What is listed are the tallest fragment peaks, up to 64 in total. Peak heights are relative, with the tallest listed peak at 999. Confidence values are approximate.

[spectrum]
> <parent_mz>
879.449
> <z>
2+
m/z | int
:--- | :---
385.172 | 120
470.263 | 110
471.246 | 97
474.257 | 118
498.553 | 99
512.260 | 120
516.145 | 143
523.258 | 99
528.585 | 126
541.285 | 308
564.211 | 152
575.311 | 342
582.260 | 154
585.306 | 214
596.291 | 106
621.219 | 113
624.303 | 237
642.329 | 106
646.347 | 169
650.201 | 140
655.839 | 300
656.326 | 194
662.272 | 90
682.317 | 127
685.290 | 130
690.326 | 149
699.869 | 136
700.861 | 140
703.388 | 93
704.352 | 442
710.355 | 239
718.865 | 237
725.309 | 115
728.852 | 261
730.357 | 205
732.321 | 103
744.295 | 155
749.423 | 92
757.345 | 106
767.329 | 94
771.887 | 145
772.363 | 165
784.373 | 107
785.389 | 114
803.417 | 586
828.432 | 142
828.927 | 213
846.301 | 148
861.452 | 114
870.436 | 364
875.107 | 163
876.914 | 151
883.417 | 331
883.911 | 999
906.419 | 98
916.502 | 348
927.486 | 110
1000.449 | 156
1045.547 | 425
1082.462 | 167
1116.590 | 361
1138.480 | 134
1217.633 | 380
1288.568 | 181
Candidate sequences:
  LIDQATAEIVETAK(succ)R	90%
Modified residues: succinylation on K14 | Share of listed intensity explained: 26% | Observed mass: 1756.883 Da
Identified fragments:
ion	m/z
b4	470.263
y3	474.257
y4	575.311
y12-H2O 2+	699.869
y5	704.352
y6	803.417
y7	916.502
y8	1045.547
y9	1116.590
y10	1217.633

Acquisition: Protein cleavage by trypsin.